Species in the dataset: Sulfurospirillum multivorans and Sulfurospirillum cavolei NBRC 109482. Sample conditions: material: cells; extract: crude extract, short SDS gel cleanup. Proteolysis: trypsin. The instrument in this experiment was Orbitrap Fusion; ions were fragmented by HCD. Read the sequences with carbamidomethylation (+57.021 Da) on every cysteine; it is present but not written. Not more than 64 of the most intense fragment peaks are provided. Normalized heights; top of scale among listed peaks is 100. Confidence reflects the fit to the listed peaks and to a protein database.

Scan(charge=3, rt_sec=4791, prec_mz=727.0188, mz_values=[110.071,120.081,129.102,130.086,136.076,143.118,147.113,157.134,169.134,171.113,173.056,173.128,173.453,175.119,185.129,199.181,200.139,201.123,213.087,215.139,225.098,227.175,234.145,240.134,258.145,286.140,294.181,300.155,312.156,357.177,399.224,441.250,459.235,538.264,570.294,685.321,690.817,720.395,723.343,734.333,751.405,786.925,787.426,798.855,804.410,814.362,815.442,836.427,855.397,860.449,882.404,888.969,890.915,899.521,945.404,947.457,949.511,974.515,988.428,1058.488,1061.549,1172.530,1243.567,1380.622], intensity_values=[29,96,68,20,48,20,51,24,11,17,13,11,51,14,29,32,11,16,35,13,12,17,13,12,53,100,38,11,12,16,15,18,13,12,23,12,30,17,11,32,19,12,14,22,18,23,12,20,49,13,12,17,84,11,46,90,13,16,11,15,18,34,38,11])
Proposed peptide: DGILALESHANIMEDEFFK
Assignment confidence: 0.99
Elemental formula: C97H147N23O32S; Theoretical neutral mass: 2178.0303 Da; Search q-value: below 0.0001; Taxon: Sulfurospirillum multivorans; Observed mass: 2178.035 Da
Assigned peaks:
110.071 → imm H
120.081 → imm F
129.102 → y1-18
130.086 → y1-17
143.118 → internal GI-28
147.113 → y1
157.134 → internal LA-28
171.113 → internal GI
173.056 → b2
185.129 → internal LA
199.181 → internal IL-28
225.098 → internal SH
227.175 → internal IL
258.145 → a3
286.140 → b3
294.181 → y2
399.224 → b4
441.250 → y3
570.294 → y4
685.321 → y5
690.817 → y11(2+)
734.333 → y12(2+)
798.855 → y13(2+)
814.362 → y6
855.397 → y14(2+)
882.404 → y15-17(2+)
890.915 → y15(2+)
945.404 → y7
947.457 → y16(2+)
1058.488 → y8
1172.530 → y9
1243.567 → y10
1380.622 → y11